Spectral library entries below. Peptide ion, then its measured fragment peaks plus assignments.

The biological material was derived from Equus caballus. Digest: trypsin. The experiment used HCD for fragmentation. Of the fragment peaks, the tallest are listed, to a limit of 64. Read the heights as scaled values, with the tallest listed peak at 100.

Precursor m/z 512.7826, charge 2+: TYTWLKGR
143.118 6
147.113 6
159.092 4 imm. W
171.113 27
175.119 8 y1
181.097 3
187.144 6
192.102 4
193.097 2
199.108 7
200.103 7
215.139 2
226.119 3
230.114 4
232.140 4 y2
237.123 39 a2
239.176 3
240.134 4
257.161 5
258.145 8
260.140 4 internal TW-CO
265.118 6 b2
271.141 6
275.171 6
283.141 2
284.197 3
285.120 3
288.135 5 internal TW
301.150 4
309.156 12
311.135 3
327.166 16
346.209 13
360.236 8 y3
370.209 2
372.206 35
380.728 3 y6++
382.170 3
398.203 19
399.198 3
417.246 18
441.246 5
451.231 5
452.213 2
469.241 18
473.320 15 y4
486.268 6
509.232 2
527.295 5
528.278 10
545.305 14
579.288 3
597.299 11
615.309 3
628.343 3
646.352 31
656.337 7
659.399 15 y5
725.395 6
726.380 5
743.405 100
760.447 24 y6
856.491 2
913.512 9
Chance of being right: 0.99

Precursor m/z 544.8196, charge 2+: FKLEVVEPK
147.076 52
147.113 29 y1
157.061 26
157.134 19
159.079 6
159.092 43
173.129 6
175.072 40
175.119 20
185.092 21
185.129 15
186.123 12
187.144 15
201.123 21
203.066 5
204.134 31
213.087 100
215.139 17
218.150 6
226.154 16 y2-H2O
229.119 14
231.149 6
242.188 6
243.134 18
244.092 7
244.166 83 y2
259.144 5 b2-NH3
270.182 12
276.170 21 b2
288.133 6
288.204 7
314.218 6
315.166 6
326.171 16 internal VEP
328.114 14
332.229 22
342.202 19 internal LEV
355.198 27 y3-H2O
389.254 6 b3
409.209 12
445.311 8
472.283 6
488.249 6
523.804 6
532.347 21
571.340 13 y5
582.334 6
584.290 6
602.300 6
608.793 7
609.297 15
622.791 7
623.298 16
629.843 15
646.396 27
661.367 13
665.841 13
700.388 20 y6
813.474 35 y7
815.458 15
832.476 27
933.511 30
959.536 5
1046.603 16
Chance of being right: 0.99

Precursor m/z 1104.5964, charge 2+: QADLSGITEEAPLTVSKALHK
147.113 7 y1
168.065 23
172.109 15 a2
183.077 14 b2-NH3
186.076 16
200.103 34 b2
201.124 14 internal LS
204.087 42
231.098 13 internal TE
251.151 7 internal LH
258.145 8 internal LSG
266.161 27 y2-H2O
274.092 7
284.171 43 y2
297.120 38 b3-H2O
298.101 25 b3-NH3
315.129 63 b3
360.140 7 internal TEE
383.192 37
397.253 8 y3
410.206 12 b4-H2O
411.188 50 b4-NH3
424.147 12
428.213 15 b4
441.174 7
444.206 8
450.283 7 y4-H2O
468.294 27 y4
480.211 22
498.222 21 b5-NH3
537.231 31
537.316 15
554.259 23 b6-H2O
555.244 28 b6-NH3
572.266 25 b6
596.387 16 y5
626.385 16 internal PLTVSK
639.353 7
640.336 14
667.343 8 b7-H2O
668.327 18 b7-NH3
679.412 7
683.418 55 y6
685.351 15 b7
697.425 19
769.363 12
782.498 18
810.512 24
883.535 26 y8
947.565 24
1087.083 7
1093.673 100 y10
1095.590 23 p-H2O++
1096.081 42 p-NH3++
1164.709 50 y11
1240.668 11
1293.750 31 y12
1378.728 12
1422.797 25 y13
1505.826 15 y14-H2O
1523.842 78 y14
1636.923 7 y15
1693.945 19 y16
1780.972 26 y17
Chance of being right: 0.99

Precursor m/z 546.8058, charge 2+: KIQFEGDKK
147.113 50 y1
175.119 49
195.113 33
197.165 35
226.118 29
275.207 100 y2
315.365 28
538.303 29
723.366 46 y6
834.406 46 y7-NH3
851.427 34 y7
964.516 37 y8
965.507 33
Chance of being right: 0.99

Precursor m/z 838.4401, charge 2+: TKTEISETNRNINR
157.108 4 y1-H2O
158.093 8 y1-NH3
175.119 56 y1
185.129 3
186.076 3
186.123 3
203.103 4 internal TE-CO
204.086 7
212.140 13 b2-H2O
230.150 47 b2
231.098 20 internal TE
269.161 8
272.135 13 y2-NH3
289.162 11 y2
313.188 7 b3-H2O
331.197 15 b3
344.181 4 internal TEI
387.188 11
402.246 3 y3
442.232 6 b4-H2O
444.243 10 y7++
460.239 12 b4
499.264 8 y4-NH3
516.291 14 y4
545.329 7 a5
555.314 6 b5-H2O
573.327 12 b5
608.823 32 y10++
673.342 8 y11++
723.868 18 y12++
769.406 6 y6-NH3
771.390 4 b7-H2O
787.918 6 y13++
789.408 4 b7
799.407 3
807.421 10
807.916 18
816.427 71
820.924 12
829.435 41 p-H2O++
829.931 100 p-NH3++
870.457 19 y7-NH3
887.488 7 y7
999.494 17 y8-NH3
1043.521 16
1060.545 3
1061.563 7
1062.109 10
1069.508 10
1086.528 57 y9-NH3
1103.553 7 y9
1160.588 4 b10
1199.617 23 y10-NH3
1274.639 3 b11
1328.655 17 y11-NH3
1360.728 3
1386.698 14
1387.719 16 b12
1411.692 4
1412.693 7
1429.705 32 y12-NH3
1457.763 5
1501.768 26 b13
1519.768 10
Chance of being right: 0.99